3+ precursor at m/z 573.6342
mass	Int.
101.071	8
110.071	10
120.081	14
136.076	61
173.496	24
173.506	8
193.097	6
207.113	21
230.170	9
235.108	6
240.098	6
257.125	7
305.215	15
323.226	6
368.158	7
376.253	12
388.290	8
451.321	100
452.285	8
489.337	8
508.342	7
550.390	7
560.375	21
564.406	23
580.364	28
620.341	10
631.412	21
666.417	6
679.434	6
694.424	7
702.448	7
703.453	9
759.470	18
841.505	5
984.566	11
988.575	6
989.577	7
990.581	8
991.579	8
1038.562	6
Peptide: SFQQQMQNYLK[+304.2071]
Certainty: likely
Other candidates: none close
Neutral mass: 1717.881 Da
Identified fragments: 451.32 y1+, 136.08 imm(Y), 564.41 y2+, 207.11 a2+, 305.22 intact tag, 120.08 imm(F), 101.07 imm(Q), 257.13 internal QQ, 235.11 b2+, 841.51 y4+

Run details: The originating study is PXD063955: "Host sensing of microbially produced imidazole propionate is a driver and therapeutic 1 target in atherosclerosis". The biological source of the sample is Mus musculus. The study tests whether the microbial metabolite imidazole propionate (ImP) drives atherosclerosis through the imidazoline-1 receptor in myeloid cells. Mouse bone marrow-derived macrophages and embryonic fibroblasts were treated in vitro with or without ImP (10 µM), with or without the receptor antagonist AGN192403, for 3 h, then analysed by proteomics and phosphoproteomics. Cleaved with trypsin. MS instrument: Orbitrap Fusion | fragmentation: HCD.